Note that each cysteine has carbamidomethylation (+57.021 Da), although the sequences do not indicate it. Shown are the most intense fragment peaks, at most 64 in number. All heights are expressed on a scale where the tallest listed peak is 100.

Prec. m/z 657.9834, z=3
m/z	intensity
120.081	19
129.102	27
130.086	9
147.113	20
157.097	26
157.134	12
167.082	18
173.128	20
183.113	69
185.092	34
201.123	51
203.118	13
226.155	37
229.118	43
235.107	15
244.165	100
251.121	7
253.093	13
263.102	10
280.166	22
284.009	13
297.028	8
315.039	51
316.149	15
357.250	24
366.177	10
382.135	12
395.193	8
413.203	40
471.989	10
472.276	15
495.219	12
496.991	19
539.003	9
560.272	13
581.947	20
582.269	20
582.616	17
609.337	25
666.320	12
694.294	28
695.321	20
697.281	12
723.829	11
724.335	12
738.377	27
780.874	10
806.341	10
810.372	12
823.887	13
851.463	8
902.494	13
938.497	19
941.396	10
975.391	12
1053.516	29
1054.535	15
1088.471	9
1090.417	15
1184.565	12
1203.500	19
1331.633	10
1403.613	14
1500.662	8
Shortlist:
1) LDPSLDFMDSLEHDIPK | very high
Mods: none; Monoisotopic mass: 1970.9295 Da; Precursor error: -0.6 ppm; Bonds covered: 15 of 16; From protein: Radial spoke head protein 9 homolog (RSPH9, Q9H1X1); Residues: 207-223; Protein's organism: Homo sapiens; Observed mass: 1970.928 Da
Matched peaks:
y2	244.165
a2	201.123
b2	229.118
b4	413.203
y2-H2O	226.155
y9	1053.516
y1-H2O	129.102
y6	738.377
y5	609.337
y3	357.250
y1	147.113
y15+++	581.947
y8	938.497
imm. F	120.081
internal-SLD	316.149
y4	472.276
y14++	823.887
internal-PSLDF	560.272
y10	1184.565
y11++	666.320
internal-EHD	382.135
internal-LEHD	495.219
y12++ isotope	724.335
y12++	723.829
internal-HDI	366.177
y11	1331.633
y1-NH3	130.086
b4-H2O	395.193
y7	851.463
b13	1500.662

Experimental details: In terms of species, the sample is from Homo sapiens. Fragmentation mode: HCD.